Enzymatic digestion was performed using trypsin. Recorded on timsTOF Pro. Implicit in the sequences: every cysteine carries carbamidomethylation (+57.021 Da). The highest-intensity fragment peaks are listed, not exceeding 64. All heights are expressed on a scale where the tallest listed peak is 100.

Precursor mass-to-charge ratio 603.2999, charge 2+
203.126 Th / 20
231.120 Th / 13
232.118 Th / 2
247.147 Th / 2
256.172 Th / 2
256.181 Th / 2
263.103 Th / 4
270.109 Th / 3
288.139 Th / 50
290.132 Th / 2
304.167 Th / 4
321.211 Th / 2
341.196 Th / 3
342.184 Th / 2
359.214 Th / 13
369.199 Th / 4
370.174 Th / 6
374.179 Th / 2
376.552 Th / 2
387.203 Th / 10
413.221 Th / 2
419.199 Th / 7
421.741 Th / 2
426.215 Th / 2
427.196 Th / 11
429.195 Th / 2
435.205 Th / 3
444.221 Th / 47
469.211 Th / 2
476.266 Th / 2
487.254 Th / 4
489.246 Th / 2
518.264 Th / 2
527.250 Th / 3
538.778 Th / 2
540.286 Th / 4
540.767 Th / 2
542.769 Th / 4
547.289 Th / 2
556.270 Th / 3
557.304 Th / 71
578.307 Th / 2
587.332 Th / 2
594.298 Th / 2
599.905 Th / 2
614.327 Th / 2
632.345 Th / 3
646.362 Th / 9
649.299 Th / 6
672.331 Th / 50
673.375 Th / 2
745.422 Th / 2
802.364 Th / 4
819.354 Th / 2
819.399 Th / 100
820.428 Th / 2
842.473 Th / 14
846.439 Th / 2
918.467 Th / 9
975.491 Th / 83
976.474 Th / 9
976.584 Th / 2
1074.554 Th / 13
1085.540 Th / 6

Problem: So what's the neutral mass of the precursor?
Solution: From (m/z − 1.00728) × 2 we get 1204.585 Da.

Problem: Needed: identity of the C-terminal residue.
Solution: Arginine (R)

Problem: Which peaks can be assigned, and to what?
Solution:
y4	444.221
y5 +I	557.304
y6 +D	672.331
y8 +VF	918.467
y9 +G	975.491
y10 +V	1074.554
b2 +MV	231.120
b3 +G	288.139
b4 +V	387.203
b6 +FD	649.299
b8 +IG	819.399
y3-NH3	370.174
y4-H2O	426.215
y4-NH3	427.196
y5-NH3	540.286
y7-NH3	802.364
b4-H2O	369.199
a4	359.214
parent-H2O^2	594.298
internal FD	263.103
internal GPD	270.109
internal GVF	304.167

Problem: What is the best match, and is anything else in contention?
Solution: MVGVFDIGPDR - 0.99

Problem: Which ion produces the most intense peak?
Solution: m/z 819.399 is assigned as b8, that is, the first 8 residues (MVGVFDIG), charge 1+.

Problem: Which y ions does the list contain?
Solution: y4, y5, y6, y8, y9 and y10.

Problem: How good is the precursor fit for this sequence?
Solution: From the calculated m/z, 603.3028, an error of -4.8 ppm follows.